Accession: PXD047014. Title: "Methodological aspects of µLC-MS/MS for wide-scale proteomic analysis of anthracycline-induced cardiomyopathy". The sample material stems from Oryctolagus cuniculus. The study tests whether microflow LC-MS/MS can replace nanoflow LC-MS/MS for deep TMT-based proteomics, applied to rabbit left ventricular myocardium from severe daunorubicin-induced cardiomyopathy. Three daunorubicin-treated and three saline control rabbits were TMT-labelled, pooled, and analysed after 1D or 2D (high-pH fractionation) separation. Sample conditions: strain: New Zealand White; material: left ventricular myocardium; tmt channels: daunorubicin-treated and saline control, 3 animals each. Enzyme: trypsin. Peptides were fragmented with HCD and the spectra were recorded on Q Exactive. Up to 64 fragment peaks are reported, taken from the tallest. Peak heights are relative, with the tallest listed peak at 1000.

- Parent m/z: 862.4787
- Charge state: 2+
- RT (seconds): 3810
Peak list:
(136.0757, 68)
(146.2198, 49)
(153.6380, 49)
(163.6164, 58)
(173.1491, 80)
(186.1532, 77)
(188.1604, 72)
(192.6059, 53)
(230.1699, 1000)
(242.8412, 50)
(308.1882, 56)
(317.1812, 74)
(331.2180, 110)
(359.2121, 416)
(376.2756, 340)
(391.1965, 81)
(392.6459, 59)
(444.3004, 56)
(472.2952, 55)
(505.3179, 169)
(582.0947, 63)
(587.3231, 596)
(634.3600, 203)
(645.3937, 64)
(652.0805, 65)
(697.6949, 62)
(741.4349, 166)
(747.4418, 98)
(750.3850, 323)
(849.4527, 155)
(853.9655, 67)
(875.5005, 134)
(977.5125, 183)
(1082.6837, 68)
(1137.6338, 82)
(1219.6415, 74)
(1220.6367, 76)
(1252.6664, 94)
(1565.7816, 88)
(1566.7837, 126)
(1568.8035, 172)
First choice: (+229.16)-ELDYVQLEEK(+229.16)
Assignment confidence: 99%
Close rivals: n/a
PTMs: a TMT 6/10/11-plex tag on the N-terminus and a TMT 6/10/11-plex tag on K10
Formula: C72[13C]8H128N14[15N]2O25
Cleavages seen: 9 of 9
Residues whose order the peaks leave open: none
Peaks accounted for: 136.0757: Imm-Y, 230.1699: tag ion, 331.2180: a1+, 359.2121: b1+, 376.2756: y1+, 391.1965: int(YVQ), 444.3004: a2+, 472.2952: b2+, 505.3179: y2+, 587.3231: b3+, 634.3600: y3+, 747.4418: y4+, 750.3850: b4+, 849.4527: b5+, 853.9655: p-NH3++, 875.5005: y5+, 977.5125: b6+, 1137.6338: y7+, 1219.6415: b8+, 1220.6367: b8+ 13C, 1252.6664: y8+